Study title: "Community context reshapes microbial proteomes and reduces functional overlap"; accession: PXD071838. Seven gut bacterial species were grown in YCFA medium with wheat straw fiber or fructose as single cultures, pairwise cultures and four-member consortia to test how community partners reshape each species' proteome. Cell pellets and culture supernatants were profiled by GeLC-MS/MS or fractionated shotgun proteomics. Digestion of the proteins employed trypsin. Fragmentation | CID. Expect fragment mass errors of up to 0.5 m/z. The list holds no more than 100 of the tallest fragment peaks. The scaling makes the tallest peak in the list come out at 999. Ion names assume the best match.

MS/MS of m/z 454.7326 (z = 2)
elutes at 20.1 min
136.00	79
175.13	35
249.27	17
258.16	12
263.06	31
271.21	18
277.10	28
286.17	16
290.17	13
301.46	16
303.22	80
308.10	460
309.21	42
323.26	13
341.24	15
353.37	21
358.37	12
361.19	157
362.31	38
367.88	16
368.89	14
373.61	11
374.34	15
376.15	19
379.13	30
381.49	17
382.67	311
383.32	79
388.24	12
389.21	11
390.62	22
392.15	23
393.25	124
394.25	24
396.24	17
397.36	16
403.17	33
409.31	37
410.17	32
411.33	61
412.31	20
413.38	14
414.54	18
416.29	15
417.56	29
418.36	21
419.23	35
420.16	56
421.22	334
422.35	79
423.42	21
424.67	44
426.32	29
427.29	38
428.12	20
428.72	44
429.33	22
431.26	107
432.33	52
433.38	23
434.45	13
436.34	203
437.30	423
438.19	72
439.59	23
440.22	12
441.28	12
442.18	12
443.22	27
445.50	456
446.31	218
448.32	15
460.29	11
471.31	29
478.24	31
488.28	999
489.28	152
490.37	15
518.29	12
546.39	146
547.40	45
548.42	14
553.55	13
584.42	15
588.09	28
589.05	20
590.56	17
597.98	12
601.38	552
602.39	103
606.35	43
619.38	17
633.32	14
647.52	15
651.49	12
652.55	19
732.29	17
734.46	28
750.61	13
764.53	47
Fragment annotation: {"175.13": "y1 +R", "303.22": "y2 +Q", "431.26": "y3 +Q", "488.28": "y4 +G", "601.38": "y5 +L", "382.67": "y6 2+ +Y", "308.10": "b3 +SGY", "421.22": "b4 +L", "478.24": "b5 +G", "606.35": "b6 +Q", "734.46": "b7 +Q", "471.31": "y4-NH3", "403.17": "b4-H2O", "393.25": "a4", "445.50": "precursor-H2O 2+", "422.35": "b4 isotope", "489.28": "y4 isotope", "602.39": "y5 isotope"}
Suggested sequence: SGYLGQQR
Confidence: secure, 99%
Matched intensity: 57% | Bond coverage: 6 of 7 | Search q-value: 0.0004 | Protein: Alpha-D-xyloside xylohydrolase (SAMN02745229_00985, A0A1M5WB85) | Protein's organism: Butyrivibrio fibrisolvens